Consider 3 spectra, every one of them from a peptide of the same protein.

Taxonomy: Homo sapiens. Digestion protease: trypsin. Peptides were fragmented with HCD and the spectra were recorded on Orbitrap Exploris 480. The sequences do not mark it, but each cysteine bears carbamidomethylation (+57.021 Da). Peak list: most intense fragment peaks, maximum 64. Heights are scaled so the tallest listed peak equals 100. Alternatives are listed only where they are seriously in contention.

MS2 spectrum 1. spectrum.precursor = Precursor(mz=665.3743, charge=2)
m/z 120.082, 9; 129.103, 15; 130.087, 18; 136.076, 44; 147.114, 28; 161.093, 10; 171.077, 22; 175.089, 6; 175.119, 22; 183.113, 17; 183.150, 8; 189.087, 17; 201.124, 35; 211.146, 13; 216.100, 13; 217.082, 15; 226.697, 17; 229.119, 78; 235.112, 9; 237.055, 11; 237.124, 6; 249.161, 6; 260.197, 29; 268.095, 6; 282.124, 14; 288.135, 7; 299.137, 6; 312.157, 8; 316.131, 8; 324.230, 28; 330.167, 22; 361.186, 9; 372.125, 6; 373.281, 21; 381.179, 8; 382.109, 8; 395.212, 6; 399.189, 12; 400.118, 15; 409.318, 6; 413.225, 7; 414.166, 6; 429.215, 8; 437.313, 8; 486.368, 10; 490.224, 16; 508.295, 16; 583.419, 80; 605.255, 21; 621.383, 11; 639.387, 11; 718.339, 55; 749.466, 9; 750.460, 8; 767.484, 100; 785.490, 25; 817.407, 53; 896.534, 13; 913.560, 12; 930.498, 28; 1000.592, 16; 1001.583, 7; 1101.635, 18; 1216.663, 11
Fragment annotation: 147.114 [y1 +K] | 260.197 [y2 +L] | 373.281 [y3 +L] | 486.368 [y4 +L] | 583.419 [y5 +P] | 785.490 [y6 +W(ox)] | 913.560 [y7 +Q] | 1000.592 [y8 +S] | 1101.635 [y9 +T] | 1216.663 [y10 +D] | 229.119 [b2 +LD] | 330.167 [b3 +T] | 129.103 [y1-H2O] | 130.087 [y1-NH3] | 896.534 [y7-NH3] | 312.157 [b3-H2O] | 399.189 [b4-H2O] | 201.124 [a2] | 324.230 [int(PLL)] | 437.313 [int(PLLL)]
Peptide: LDTSQW(ox)PLLLK
Est. probability: 90%
Close rivals: none

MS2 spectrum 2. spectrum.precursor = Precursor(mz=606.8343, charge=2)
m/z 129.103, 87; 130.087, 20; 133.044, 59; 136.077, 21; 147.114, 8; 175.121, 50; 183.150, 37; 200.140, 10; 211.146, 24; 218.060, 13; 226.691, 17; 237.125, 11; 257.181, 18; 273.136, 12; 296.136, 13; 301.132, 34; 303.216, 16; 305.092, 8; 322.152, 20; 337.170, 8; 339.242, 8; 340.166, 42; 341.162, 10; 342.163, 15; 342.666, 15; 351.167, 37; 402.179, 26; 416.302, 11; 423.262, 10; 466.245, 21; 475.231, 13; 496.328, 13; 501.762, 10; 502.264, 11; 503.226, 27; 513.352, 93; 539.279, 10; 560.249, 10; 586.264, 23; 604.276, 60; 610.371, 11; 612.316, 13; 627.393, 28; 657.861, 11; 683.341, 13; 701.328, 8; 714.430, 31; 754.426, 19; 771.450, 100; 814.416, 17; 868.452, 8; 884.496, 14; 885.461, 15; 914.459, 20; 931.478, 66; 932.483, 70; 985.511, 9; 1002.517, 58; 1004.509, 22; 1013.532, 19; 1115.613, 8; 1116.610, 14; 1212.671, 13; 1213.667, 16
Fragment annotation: 175.121 [y1 +R] | 303.216 [y2 +K] | 416.302 [y3 +L] | 513.352 [y4 +P] | 627.393 [y5 +N] | 714.430 [y6 +S] | 771.450 [y7 +G] | 931.478 [y8 +C] | 466.245 [y8(2+)] | 1002.517 [y9 +A] | 501.762 [y9(2+)] | 1115.613 [y10 +L] | 211.146 [b2 +PL] | 586.264 [b6] | 496.328 [y4-NH3] | 610.371 [y5-NH3] | 754.426 [y7-NH3] | 914.459 [y8-NH3] | 183.150 [a2] | 218.060 [int(CG)] | 305.092 [int(CGS)] | 339.242 [int(PLK)] | 402.179 [int(LACG)] | 133.044 [imm. C(cam)] | 502.264 [y9(2+) M+1] | 932.483 [y8 M+1]
Peptide: PLACGSNPLKR
Est. probability: 90%
Close rivals: none

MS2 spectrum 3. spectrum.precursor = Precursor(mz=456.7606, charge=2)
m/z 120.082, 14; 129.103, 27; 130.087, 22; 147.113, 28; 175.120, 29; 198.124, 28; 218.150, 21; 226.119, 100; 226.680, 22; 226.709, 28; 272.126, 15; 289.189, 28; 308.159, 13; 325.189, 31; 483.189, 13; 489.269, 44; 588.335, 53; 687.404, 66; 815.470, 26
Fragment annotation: 147.113 [y1 +K] | 218.150 [y2 +A] | 289.189 [y3 +A] | 489.269 [y5 +AE] | 588.335 [y6 +V] | 687.404 [y7 +V] | 815.470 [y8 +Q] | 226.119 [b2 +PQ] | 325.189 [b3 +V] | 129.103 [y1-H2O] | 130.087 [y1-NH3] | 308.159 [b3-NH3] | 198.124 [a2] | 272.126 [int(AEA)]
Peptide: PQVVAEAAK
Est. probability: 99%
Close rivals: none

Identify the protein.
H/ACA ribonucleoprotein complex subunit DKC1 (DKC1, O60832).

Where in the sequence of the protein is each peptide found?
LDTSQWPLLLK (47-57), PLACGSNPLKR (71-81), PQVVAEAAK (435-443).

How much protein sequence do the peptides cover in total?
31/514 residues (6%).